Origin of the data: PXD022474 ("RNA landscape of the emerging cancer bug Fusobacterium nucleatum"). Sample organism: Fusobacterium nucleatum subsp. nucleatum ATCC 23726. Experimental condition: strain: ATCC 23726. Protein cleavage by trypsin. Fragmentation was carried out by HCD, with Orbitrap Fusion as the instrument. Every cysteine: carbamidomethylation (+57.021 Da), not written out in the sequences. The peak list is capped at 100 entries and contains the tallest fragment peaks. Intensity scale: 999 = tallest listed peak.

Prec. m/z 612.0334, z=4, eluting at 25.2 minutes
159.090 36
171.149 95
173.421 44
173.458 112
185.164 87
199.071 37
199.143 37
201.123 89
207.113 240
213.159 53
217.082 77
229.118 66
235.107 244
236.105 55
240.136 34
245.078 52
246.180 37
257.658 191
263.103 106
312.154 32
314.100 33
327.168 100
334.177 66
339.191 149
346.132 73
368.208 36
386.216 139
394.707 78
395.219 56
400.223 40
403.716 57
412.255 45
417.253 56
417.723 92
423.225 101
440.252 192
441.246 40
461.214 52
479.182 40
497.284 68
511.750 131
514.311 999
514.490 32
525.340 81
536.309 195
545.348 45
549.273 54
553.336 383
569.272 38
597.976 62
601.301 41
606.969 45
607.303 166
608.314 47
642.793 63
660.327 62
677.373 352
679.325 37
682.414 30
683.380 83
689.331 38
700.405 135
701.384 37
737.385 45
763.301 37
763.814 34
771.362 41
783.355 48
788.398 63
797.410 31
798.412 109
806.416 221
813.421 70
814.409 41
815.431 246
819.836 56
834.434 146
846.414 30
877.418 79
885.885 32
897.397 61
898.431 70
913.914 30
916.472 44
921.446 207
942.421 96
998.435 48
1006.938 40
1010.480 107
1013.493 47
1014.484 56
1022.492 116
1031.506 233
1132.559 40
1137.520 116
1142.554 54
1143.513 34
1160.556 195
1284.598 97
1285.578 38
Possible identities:
  AYVVEGGGGDYHDQGEEHWIVK - probable
Molecular formula: C109H153N29O36
Calculated mass: 2444.1033 Da
Precursor mass error: +0.5 ppm
Bond coverage: 9 of 21
Organism: Fusobacterium nucleatum
Order not fixed by the main ion series: A1-Y2, G7-Y11, H12-E17, W19-I20, V21-K22
Fragment assignments: {"159.09": "imm(W)", "207.11": "a2", "235.11": "b2", "246.18": "y2", "334.18": "b3", "545.35": "y4", "601.30": "b6-H2O", "682.41": "y5", "689.33": "y11^2", "913.91": "y16^2", "942.42": "y17^2", "998.44": "y18-NH3^2", "1006.94": "y18^2"}